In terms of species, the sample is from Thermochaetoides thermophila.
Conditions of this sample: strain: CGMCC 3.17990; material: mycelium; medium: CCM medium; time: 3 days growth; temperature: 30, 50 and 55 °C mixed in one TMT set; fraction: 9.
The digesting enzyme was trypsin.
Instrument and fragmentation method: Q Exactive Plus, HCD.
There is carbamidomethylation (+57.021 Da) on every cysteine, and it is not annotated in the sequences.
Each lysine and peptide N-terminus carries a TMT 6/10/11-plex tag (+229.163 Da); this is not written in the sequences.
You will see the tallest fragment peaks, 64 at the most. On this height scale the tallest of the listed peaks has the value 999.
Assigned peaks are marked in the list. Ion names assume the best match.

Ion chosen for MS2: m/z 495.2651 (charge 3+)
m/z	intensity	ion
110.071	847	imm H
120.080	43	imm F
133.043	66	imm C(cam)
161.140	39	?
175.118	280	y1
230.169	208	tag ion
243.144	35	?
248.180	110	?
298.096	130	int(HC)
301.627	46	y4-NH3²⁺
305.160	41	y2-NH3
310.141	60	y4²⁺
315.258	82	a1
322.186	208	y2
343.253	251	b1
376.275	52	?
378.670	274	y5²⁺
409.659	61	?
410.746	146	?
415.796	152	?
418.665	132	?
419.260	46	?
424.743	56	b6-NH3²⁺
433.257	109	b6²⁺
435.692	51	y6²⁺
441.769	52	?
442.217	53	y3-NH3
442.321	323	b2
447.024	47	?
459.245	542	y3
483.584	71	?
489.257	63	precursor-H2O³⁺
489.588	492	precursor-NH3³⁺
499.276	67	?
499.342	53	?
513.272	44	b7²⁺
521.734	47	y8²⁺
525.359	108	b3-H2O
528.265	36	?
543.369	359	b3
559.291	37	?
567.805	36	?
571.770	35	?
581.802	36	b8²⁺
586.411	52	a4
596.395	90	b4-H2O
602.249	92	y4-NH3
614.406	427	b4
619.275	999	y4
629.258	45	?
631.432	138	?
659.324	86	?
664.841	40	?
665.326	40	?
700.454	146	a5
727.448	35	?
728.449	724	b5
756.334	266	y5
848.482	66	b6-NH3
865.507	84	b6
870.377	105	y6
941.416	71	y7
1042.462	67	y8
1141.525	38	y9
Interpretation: IVTANHCHFR - 99%
Modifications: only the fixed ones
Elemental formula: C62[13C]4H103N20[15N]O16S
Monoisotopic mass: 1482.7717 Da
Intensity explained: 83%
Cleavages seen: 9 of 9
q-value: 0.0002
Source protein: FAD-binding PCMH-type domain-containing protein (CTHT_0069040, G0SH80)
Protein positions: 241-250
Organism: Chaetomium thermophilum
Neutral mass: 1482.773 Da